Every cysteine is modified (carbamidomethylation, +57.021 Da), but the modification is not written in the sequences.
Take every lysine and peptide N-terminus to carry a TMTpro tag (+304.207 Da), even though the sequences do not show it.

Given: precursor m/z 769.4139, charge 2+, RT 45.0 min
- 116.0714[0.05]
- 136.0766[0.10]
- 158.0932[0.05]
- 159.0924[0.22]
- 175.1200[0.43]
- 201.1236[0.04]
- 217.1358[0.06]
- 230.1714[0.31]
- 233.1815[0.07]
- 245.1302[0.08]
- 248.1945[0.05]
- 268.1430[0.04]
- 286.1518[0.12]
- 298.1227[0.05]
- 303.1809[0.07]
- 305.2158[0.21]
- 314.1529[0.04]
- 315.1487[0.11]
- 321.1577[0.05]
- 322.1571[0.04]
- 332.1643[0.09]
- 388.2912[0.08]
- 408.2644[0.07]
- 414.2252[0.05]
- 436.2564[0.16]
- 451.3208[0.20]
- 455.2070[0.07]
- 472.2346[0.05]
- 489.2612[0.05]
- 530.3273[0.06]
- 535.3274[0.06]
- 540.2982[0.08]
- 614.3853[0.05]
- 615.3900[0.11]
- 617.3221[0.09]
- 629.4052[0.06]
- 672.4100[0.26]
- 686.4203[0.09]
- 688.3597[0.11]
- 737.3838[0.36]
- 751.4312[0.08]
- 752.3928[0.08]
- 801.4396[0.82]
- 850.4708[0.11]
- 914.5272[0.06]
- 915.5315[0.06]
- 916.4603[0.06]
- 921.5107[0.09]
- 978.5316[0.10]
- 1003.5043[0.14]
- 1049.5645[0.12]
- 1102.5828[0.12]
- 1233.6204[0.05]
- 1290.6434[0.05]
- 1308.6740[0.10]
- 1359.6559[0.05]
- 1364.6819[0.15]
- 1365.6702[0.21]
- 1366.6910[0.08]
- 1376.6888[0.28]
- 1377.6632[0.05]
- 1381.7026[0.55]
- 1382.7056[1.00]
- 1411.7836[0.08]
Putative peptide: MVSDIAGAWQR
Est. probability: 0.99
Other possibilities: n/a
Modifications: only the fixed ones; Calculated monoisotopic mass: 1536.8043 Da; Error: +5.8 ppm; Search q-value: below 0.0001; Protein match: Alpha-actinin-2 (Actn2, Q9JI91); Location: 367-377; Neutral mass: 1536.813 Da
Labelled peaks: {"y1-NH3": 158.0932, "W immonium": 159.0924, "y1": 175.1200, "y2-NH3": 286.1518, "y2": 303.1809, "tag ion": 305.2158, "internal GAW": 315.1487, "a1": 408.2644, "b1": 436.2564, "y3-NH3": 472.2346, "y3": 489.2612, "b2": 535.3274, "y5": 617.3221, "y6": 688.3597, "b4": 737.3838, "y7": 801.4396, "b5": 850.4708, "y8": 916.4603, "b6": 921.5107, "b7": 978.5316, "y9": 1003.5043, "b8": 1049.5645, "y10": 1102.5828}

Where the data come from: Sample origin: Mus musculus. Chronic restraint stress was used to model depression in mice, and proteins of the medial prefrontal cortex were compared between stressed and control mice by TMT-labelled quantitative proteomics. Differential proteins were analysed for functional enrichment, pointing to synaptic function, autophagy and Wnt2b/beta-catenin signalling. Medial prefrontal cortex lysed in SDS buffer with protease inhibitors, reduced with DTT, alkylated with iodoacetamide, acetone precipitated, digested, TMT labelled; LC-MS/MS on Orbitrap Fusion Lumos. Experimental condition: material: medial prefrontal cortex. Enzyme: trypsin. MS used: Orbitrap Fusion Lumos.